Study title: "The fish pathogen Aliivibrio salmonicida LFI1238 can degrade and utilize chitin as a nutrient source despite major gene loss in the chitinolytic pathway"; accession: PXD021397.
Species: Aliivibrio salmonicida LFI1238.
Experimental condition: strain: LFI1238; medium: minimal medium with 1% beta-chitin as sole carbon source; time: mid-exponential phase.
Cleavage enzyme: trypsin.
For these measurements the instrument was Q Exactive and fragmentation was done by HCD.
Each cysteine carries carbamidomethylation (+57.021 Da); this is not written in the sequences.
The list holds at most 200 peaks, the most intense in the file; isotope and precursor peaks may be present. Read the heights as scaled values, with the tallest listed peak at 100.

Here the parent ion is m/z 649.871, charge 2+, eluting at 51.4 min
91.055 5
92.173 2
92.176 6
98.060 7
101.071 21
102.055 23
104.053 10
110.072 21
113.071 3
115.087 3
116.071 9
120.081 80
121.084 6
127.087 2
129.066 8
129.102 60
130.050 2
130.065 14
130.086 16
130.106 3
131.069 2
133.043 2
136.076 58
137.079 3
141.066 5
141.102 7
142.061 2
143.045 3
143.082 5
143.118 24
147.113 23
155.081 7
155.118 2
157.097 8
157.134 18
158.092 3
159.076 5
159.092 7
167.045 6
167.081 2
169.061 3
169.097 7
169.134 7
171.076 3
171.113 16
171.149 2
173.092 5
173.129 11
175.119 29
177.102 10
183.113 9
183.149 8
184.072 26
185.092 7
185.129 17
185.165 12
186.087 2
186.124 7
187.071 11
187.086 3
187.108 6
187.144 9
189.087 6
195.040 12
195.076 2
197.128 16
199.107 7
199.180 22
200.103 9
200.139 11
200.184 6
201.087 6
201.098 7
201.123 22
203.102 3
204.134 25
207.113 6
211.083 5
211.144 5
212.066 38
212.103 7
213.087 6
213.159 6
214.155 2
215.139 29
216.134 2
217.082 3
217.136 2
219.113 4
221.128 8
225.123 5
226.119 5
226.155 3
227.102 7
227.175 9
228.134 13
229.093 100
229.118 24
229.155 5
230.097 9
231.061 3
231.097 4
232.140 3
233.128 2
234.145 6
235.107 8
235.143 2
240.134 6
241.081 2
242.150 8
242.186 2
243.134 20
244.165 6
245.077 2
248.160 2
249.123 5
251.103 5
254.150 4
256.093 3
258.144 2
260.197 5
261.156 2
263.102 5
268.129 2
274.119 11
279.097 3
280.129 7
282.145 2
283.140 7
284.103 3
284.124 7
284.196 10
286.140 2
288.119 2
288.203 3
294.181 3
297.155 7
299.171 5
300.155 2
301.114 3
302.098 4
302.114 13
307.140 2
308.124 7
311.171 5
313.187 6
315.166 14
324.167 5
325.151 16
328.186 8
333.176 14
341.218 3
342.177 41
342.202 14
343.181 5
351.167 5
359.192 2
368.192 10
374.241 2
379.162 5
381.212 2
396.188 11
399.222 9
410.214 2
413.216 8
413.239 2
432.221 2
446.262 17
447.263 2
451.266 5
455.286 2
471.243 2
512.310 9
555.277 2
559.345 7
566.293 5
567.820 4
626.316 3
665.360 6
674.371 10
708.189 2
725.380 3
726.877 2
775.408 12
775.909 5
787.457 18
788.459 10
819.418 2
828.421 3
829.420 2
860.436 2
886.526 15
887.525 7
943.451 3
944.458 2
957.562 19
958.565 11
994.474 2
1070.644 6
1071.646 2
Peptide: NNLAVLDILEGK, probability 0.99
Intensity explained: 35% | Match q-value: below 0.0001 | Protein match: Secretion system protein (tadD, B6EQZ9) | Position in protein: 156-167 | Species: Aliivibrio salmonicida | Observed mass: 1297.727 Da
Ion assignments:
147.113 y1+
204.134 y2+
333.176 y3+
446.262 y4+
559.345 y5+
674.371 y6+
787.457 y7+
886.526 y8+
957.562 y9+
1070.644 y10+
229.093 b2+
342.177 b3+
413.216 b4+
129.102 y1-H2O+
130.086 y1-NH3+
186.124 y2-H2O+
187.108 y2-NH3+
315.166 y3-H2O+
211.083 b2-H2O+
212.066 b2-NH3+
324.167 b3-H2O+
325.151 b3-NH3+
396.188 b4-NH3+
201.098 a2+
282.145 internal LEG-H2O
284.196 internal LAV
299.171 internal NLA
300.155 internal LEG
328.186 internal VLD
342.202 internal LDI
399.222 internal AVLD
413.239 internal ILEG
455.286 internal LDIL
471.243 internal DILE
102.055 imm(E)
230.097 b2+ iso1
343.181 b3+ iso1
447.263 y4+ iso1
788.459 y7+ iso1
887.525 y8+ iso1
958.565 y9+ iso1
1071.646 y10+ iso1